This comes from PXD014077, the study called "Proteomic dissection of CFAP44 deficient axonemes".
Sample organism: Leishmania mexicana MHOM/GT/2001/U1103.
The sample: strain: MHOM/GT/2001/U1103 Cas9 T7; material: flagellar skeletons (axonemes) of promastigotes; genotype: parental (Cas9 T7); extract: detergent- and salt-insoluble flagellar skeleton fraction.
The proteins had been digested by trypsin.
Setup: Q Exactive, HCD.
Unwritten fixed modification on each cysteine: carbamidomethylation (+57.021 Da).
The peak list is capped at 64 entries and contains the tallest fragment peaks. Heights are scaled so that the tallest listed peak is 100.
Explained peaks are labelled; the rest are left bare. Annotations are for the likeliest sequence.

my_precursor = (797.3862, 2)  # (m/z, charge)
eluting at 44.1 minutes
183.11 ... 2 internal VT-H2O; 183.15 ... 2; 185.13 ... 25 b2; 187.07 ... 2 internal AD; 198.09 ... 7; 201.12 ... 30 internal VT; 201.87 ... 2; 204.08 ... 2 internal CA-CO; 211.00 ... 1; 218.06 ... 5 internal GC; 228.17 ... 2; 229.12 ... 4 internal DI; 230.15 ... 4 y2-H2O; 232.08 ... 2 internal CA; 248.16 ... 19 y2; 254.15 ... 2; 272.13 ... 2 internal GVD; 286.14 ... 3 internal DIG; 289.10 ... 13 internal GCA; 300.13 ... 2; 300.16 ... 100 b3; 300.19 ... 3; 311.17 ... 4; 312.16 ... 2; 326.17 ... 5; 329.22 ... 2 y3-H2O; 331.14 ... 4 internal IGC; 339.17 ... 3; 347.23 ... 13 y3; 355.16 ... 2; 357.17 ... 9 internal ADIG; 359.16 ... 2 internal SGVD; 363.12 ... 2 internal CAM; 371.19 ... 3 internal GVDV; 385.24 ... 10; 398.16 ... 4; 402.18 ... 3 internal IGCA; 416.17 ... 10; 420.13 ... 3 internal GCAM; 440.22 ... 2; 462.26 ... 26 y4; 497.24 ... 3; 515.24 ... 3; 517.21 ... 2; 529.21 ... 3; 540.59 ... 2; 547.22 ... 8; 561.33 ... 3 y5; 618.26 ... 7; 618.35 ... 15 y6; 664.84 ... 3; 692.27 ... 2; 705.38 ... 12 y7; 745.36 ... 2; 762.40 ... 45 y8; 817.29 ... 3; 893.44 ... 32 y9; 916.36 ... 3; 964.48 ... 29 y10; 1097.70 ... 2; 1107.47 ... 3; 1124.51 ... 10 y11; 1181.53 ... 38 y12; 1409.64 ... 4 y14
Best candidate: IADIGCAMGSGVDVTK 0.99
Mods: only the fixed ones
Error: +2.5 ppm
Share of listed intensity explained: 81%
Backbone bonds with an ion: 13 of 15
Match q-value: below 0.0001
From protein: Calcium motive p-type ATPase (LMXM_34_2080, E9B686)
Protein positions: 874-889